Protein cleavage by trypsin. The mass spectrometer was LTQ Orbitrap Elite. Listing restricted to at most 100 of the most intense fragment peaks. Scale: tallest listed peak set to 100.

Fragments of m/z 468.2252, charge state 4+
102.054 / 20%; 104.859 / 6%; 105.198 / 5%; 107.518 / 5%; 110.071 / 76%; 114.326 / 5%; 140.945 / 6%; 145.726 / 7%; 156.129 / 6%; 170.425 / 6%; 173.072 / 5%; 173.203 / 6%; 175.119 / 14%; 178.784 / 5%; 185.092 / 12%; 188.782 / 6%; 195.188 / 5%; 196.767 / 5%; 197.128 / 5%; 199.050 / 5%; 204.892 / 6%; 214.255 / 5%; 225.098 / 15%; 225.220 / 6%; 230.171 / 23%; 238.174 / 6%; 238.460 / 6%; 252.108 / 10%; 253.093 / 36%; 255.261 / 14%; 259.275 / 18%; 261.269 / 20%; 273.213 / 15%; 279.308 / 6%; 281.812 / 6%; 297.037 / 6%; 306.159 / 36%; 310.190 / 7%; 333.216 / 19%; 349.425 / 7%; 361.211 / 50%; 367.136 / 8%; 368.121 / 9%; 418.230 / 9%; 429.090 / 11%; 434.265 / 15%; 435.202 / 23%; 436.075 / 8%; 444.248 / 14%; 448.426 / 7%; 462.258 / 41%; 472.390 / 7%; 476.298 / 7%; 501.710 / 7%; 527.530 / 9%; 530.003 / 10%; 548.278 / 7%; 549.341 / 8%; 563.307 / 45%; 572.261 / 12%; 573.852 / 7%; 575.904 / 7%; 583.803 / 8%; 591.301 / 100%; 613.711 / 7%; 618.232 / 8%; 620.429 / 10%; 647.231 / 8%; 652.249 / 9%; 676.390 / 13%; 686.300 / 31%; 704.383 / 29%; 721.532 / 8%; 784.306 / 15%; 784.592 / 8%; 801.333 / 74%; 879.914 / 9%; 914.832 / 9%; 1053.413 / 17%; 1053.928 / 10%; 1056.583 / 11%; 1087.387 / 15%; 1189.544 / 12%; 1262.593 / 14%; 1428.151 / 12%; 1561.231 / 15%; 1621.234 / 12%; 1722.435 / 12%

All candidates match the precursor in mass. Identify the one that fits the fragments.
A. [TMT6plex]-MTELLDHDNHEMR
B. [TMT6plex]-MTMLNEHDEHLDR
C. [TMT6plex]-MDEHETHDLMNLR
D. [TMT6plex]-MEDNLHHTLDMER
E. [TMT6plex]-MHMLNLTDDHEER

Choice A ([TMT6plex]-MTELLDHDNHEMR).

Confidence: 0.99
Matched peaks:
591.301  b_3
110.071  Imm-H
801.333  y_6
361.211  b_1
563.307  a_3
462.258  b_2
306.159  y_2
253.093  internal DH
686.300  y_5
704.383  b_4
435.202  y_3
230.171  whole tag
102.054  Imm-E
333.216  a_1
1053.413  y_8
434.265  a_2
225.098  internal DH-28
784.306  y_6-17
444.248  b_2-18
175.119  y_1
676.390  a_4
572.261  y_4
252.108  internal NH
368.121  internal DHD
367.136  internal HDN